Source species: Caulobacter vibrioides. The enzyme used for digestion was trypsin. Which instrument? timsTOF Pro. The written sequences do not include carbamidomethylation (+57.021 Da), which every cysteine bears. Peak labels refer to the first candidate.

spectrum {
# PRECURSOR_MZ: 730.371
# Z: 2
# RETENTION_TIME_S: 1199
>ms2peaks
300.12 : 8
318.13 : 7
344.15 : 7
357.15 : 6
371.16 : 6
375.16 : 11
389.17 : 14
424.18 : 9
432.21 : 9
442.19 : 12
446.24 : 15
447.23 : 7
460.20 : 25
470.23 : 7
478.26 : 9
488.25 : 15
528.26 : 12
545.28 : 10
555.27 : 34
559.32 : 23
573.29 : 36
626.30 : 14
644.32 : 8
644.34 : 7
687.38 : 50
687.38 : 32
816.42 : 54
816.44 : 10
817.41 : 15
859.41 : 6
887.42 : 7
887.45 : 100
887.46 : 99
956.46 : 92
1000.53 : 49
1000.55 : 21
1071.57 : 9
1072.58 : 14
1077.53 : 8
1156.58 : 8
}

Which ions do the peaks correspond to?
300.12 b3-H2O, 318.13 b3, 371.16 b4-H2O, 389.17 b4, 432.21 a5, 442.19 b5-H2O, 446.24 y4, 460.20 b5, 555.27 b6-H2O, 559.32 y5, 573.29 b6, 626.30 b7-H2O, 644.32 b7, 687.38 y7, 816.42 y8, 887.46 y9, 1000.53 y10, 1071.57 y11

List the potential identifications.
TSEAALAEGALEAAR - 0.99

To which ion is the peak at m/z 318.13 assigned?
Assignment for m/z 318.13: b3, i.e. the first 3 residues (TSE), charge 1+.

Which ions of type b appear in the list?
b3, b4, b5, b6 and b7.

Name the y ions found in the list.
y4, y5, y7, y8, y9, y10 and y11.